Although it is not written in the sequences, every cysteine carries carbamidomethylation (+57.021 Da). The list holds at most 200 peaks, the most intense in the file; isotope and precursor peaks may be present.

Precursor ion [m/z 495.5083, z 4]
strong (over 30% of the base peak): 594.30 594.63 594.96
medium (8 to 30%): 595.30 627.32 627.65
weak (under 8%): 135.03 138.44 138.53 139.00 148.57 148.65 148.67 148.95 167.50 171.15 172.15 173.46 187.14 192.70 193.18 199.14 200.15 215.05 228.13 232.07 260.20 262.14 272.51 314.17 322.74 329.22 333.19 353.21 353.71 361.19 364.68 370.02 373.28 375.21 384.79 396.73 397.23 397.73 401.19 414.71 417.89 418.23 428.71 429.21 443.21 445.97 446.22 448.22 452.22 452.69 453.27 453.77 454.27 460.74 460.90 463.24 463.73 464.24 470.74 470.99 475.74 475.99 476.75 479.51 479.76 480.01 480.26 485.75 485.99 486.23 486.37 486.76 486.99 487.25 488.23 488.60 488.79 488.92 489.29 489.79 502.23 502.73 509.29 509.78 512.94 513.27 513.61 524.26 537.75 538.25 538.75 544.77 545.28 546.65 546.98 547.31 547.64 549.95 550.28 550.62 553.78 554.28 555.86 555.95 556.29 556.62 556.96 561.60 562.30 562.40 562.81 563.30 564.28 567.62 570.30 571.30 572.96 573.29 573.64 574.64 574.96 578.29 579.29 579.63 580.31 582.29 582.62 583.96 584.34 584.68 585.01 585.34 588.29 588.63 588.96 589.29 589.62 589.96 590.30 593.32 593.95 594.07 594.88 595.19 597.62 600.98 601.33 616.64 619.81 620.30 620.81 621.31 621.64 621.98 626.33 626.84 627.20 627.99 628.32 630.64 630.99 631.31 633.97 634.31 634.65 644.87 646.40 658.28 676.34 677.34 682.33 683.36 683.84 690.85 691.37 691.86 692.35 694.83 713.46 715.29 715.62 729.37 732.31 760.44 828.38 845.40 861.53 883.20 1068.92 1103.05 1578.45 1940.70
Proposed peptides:
1. VVDEREQM[Oxidation]AISGGFIRR: 99%
Mods: oxidation on M8; Formula: C83H139N27O27S; Calculated mass: 1978.0054 Da; Explained intensity: 19%; Bonds covered: 12 of 16; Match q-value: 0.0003; Protein's organism: Mus musculus; Observed mass: 1978.004 Da
Assignments: 627.65 [y16^3 isotope], 627.32 [y16^3], 199.14 [b2], 171.15 [a2], 556.29 [y14^3 isotope], 555.95 [y14^3], 627.99 [y16^3 2nd isotope], 488.79 [y9^2], 562.30 [y10^2], 556.62 [y14^3 2nd isotope], 396.73 [y7^2], 489.29 [y9^2 isotope], 453.27 [y8^2], 562.81 [y10^2 isotope], 479.76 [precursor-CH4SO^4 isotope], 512.94 [y13^3], 479.51 [precursor-CH4SO^4], 513.27 [y13^3 isotope], 314.17 [b3], 428.71 [b7^2], 537.75 [b9^2], 200.15 [b2 isotope], 397.23 [y7^2 isotope], 628.32 [y16^3 3rd isotope], 453.77 [y8^2 isotope], 502.23 [b8^2], 480.01 [precursor-CH4SO^4 2nd isotope], 470.74 [y16^4], 172.15 [a2 isotope], 470.99 [y16^4 isotope], 417.89 [y11^3], 538.25 [b9^2 isotope], 353.21 [y6^2], 556.96 [y14^3 3rd isotope], 513.61 [y13^3 2nd isotope], 418.23 [y11^3 isotope], 694.83 [b13^2], 429.21 [b7^2 isotope], 446.22 [y15^4 isotope], 690.85 [y12^2], 582.29 [b5-NH3], 375.21 [y10^3], 502.73 [b8^2 isotope], 443.21 [b4], 538.75 [b9^2 2nd isotope], 364.68 [b6^2], 353.71 [y6^2 isotope], 445.97 [y15^4], 397.73 [y7^2 2nd isotope], 480.26 [precursor-CH4SO^4 3rd isotope]

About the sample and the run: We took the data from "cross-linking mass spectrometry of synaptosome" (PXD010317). The sample is from Mus musculus. The digest was prepared with trypsin. Fragmentation: CID; instrument: LTQ Orbitrap Elite.